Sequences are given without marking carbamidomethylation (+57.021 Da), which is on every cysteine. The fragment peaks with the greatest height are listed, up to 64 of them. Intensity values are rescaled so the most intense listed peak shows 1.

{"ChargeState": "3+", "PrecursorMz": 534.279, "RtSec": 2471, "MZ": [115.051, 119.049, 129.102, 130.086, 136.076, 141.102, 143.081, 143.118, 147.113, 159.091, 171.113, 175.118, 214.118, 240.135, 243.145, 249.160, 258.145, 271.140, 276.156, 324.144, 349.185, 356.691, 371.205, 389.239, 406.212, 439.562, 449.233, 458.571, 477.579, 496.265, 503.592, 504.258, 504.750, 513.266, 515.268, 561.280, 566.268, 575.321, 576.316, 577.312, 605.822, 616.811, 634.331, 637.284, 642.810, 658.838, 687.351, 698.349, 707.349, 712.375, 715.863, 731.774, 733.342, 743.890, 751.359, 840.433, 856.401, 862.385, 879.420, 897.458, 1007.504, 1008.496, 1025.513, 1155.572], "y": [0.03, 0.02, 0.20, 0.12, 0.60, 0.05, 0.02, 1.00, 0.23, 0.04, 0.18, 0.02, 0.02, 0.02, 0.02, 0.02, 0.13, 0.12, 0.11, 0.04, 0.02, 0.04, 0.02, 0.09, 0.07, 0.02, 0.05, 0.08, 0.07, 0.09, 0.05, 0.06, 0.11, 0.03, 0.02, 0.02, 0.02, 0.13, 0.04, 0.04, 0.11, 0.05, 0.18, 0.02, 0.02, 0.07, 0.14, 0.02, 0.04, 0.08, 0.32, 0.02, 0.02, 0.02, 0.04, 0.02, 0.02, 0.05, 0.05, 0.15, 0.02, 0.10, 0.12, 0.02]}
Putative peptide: GLYK[+114.0429]QGQHWLEK (high, 99%)
Matched intensity: 78%
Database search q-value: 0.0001
Protein: Signal peptidase complex catalytic subunit SEC11A (Sec11a, Q9R0P6)
Residues: 124-135
Measured neutral mass: 1599.815 Da
Residues whose order the peaks leave open: G1-L2
Assigned peaks:
y1-H2O	129.102
y1-NH3	130.086
immonium Y	136.076
a2	143.118
y1	147.113
immonium W	159.091
b2	171.113
y2-H2O	258.145
y2	276.156
HW internal	324.144
y5^2	356.691
K[+114.0429]Q internal	371.205
y3	389.239
y7^2	449.233
y10^3	477.579
y8-H2O^2	504.258
b8-H2O^2	504.750
y8^2	513.266
HWLE internal	566.268
y4	575.321
b4	576.316
y9^2	634.331
b5-NH3	687.351
y10-NH3^2	707.349
y5	712.375
y10^2	715.863
y6	840.433
y7	897.458
y8-H2O	1007.504
b8-H2O	1008.496
y8	1025.513

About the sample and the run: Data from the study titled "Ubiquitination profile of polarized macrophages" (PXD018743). organism=Mus musculus. Recorded for this sample: material: macrophages; treatment: vehicle (PBS); extract: K-ε-GG ubiquitin remnant peptide enrichment. Enzyme: trypsin. The instrument was Q Exactive, and the fragmentation method was HCD.